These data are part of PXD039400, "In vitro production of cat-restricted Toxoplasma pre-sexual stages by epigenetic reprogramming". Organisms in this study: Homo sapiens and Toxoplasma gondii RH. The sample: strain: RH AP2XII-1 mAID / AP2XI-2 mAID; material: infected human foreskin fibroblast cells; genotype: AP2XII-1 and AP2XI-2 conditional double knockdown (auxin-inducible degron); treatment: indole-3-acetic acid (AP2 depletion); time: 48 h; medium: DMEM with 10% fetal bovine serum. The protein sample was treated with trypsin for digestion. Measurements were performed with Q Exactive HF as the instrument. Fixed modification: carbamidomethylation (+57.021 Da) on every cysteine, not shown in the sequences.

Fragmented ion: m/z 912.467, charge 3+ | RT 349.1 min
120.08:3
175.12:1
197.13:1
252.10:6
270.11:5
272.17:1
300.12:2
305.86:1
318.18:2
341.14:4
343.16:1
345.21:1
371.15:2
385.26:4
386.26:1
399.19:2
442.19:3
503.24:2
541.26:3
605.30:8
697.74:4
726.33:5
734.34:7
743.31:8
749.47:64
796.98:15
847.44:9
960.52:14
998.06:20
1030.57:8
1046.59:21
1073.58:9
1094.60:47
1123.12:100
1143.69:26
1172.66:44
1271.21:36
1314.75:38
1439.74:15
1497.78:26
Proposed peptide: SAISEGFNAGNMEILQLLLEHYSAK
ID confidence: 90%
Modified residues: none
Formula: C121H191N31O39S
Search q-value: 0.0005
Observed mass: 2734.379 Da
Residues whose order the peaks leave open: S1-I14, L15-Q16, H21-K25
Explained peaks: 120.08 = imm. F | 605.30 = y5 | 734.34 = y6 | 847.44 = y7 | 960.52 = y8 | 1073.58 = y9 | 1314.75 = y11